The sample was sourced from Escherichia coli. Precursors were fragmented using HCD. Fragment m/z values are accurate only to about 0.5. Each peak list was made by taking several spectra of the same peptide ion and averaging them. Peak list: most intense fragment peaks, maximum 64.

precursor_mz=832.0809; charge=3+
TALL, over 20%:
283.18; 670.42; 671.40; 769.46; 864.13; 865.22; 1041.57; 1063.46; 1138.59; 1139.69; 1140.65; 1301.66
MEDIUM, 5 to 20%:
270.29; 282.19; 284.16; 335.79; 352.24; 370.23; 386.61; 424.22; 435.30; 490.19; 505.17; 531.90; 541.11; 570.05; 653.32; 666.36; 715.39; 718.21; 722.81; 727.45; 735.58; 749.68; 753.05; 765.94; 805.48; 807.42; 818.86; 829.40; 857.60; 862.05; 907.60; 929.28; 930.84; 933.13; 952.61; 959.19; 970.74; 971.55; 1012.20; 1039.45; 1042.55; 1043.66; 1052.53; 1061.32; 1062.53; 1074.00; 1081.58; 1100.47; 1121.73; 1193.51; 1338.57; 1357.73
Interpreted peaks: y(6)^2+ = 335.79; b(5) = 490.19; y(11)^2+ = 570.05; b(6) = 653.32; y(6) = 670.42; y(6) isotope = 671.40; b(13)^2+ = 727.45; y(7) = 769.46; b(8) = 865.22; b(18)-H2O^2+ or y(9)-H2O = 952.61; y(10) = 1041.57; y(10) isotope = 1042.55; b(10)-NH3 = 1063.46; y(11) = 1138.59; y(11) isotope = 1139.69; b(11) = 1193.51; y(12) = 1301.66; b(12)-H2O = 1338.57
ID: LAASM(ox)YPDQSLYPANSVPAVVER (probable, 90%)
Modified residues: oxidation on M5
Molecular formula: C110H172N28O36S
Calculated mass: 2493.2210 Da
Backbone bonds with an ion: 8 of 22
Source protein: Isocitrate lyase (aceA, P0A9G6)
Species: Escherichia coli
Stretches of unproven order: L1-M5, P7-D8, Q9-L11, A14-S16, P18-R23